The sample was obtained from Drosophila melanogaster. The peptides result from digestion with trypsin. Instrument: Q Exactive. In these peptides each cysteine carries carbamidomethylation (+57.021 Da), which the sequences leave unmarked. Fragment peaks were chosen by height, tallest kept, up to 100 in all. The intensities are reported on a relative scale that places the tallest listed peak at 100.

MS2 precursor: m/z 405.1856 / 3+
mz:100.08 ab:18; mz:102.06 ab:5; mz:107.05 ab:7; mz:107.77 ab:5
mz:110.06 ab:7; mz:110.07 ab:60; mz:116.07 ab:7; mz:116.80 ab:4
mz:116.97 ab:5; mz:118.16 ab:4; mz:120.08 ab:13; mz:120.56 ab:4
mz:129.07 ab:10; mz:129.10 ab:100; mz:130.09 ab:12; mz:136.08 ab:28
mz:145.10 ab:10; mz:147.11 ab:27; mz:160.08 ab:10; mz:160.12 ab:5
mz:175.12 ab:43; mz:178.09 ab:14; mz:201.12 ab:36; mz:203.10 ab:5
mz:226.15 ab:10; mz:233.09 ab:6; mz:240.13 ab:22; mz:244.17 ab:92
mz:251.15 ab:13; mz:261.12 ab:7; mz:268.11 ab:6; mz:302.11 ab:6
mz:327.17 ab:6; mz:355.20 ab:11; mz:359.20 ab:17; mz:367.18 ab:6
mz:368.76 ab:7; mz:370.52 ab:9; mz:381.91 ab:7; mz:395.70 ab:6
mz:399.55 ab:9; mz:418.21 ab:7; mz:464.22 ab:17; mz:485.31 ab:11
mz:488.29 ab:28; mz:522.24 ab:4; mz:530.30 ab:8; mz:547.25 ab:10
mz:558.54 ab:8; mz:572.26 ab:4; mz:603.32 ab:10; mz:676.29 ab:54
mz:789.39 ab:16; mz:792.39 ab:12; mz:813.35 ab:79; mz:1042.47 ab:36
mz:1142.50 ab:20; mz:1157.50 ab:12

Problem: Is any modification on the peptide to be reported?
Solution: None.

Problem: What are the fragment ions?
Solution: 175.12 -> y1, 418.21 -> y3, 547.25 -> y4, 676.29 -> y5, 813.35 -> y6, 1142.50 -> y9, 145.10 -> a2, 102.06 -> imm E, 110.07 -> imm H

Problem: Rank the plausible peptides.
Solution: ATDLHEEQDR
Confidence in the match: confident
Close rivals: none found

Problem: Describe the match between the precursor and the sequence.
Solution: The calculated value is m/z 405.1863, and the resulting error is -1.7 ppm.